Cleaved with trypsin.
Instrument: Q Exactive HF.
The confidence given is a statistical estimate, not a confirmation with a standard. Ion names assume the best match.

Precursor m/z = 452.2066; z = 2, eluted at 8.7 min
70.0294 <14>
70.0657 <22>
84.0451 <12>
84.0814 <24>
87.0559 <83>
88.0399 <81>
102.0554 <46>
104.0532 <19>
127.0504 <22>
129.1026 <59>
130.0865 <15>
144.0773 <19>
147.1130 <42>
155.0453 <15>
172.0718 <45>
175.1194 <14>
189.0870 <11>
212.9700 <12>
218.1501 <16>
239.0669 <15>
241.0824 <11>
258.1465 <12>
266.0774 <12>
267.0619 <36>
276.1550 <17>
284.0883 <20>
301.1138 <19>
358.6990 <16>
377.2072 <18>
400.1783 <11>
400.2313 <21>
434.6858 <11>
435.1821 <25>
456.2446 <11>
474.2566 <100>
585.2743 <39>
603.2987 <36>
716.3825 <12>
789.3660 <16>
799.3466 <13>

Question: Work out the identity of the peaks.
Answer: 147.11: y1 +K, 276.16: y2 +E, 377.21: y3 +T, 474.26: y4 +P, 603.30: y5 +E, 789.37: y7 +GE, 172.07: b2 +NG, 301.11: b3 +E, 129.10: y1-H2O, 130.09: y1-NH3, 258.15: y2-H2O, 456.24: y4-H2O, 155.05: b2-NH3, 284.09: b3-NH3, 87.06: a1, 144.08: a2, 70.07: immonium P, 84.05: immonium E-H2O, 84.08: immonium K-NH3, 102.06: immonium E

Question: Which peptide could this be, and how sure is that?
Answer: NGEEPTEK (99%)